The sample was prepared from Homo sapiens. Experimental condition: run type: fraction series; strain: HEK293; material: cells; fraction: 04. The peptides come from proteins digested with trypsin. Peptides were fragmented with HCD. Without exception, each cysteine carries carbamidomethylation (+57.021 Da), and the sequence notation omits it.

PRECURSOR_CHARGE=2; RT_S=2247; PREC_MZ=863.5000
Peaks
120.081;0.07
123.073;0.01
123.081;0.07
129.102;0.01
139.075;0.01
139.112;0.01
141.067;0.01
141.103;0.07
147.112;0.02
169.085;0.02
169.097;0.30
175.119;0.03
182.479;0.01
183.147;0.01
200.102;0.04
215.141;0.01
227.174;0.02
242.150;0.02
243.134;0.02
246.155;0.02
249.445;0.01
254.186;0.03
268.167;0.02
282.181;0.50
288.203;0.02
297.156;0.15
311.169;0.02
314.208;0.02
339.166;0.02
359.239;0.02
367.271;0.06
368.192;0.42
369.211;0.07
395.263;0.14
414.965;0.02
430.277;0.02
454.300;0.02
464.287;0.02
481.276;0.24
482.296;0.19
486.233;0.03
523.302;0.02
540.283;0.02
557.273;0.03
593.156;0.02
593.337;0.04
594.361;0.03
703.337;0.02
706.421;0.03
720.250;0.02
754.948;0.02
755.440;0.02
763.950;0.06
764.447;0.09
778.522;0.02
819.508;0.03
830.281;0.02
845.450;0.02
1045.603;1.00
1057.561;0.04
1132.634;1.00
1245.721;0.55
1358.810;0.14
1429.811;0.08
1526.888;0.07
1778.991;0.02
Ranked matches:
1) [Carbamyl]-GVPALLSPELLYALAR, 0.99
Modified residues: carbamylation on the N-terminus
Formula: C80H132N20O22
Precursor mass error: +1.7 ppm
Matched intensity: 85%
Protein match: Fucose mutarotase (FUOM, A2VDF0)
Position in protein: 6-21
Measured neutral mass: 1724.985 Da
Ions assigned: 141.103 int. PA-CO, 169.097 int. PA, 175.119 y1, 200.102 b2, 227.174 int. LL, 243.134 int. EL, 246.155 y2, 268.167 int. VPA, 282.181 int. PAL, 297.156 b3, 314.208 int. LLS, 359.239 y3, 368.192 b4, 395.263 int. PALL, 430.277 y4, 481.276 b5, 482.296 int. PALLS, 523.302 y9^2, 593.337 y5, 594.361 b6, 706.421 y6, 754.948 y14-H2O^2, 755.440 y14-NH3^2, 763.950 y14^2, 764.447 y14^2 isotope, 819.508 y7, 1045.603 y9, 1132.634 y10, 1245.721 y11, 1358.810 y12, 1526.888 y14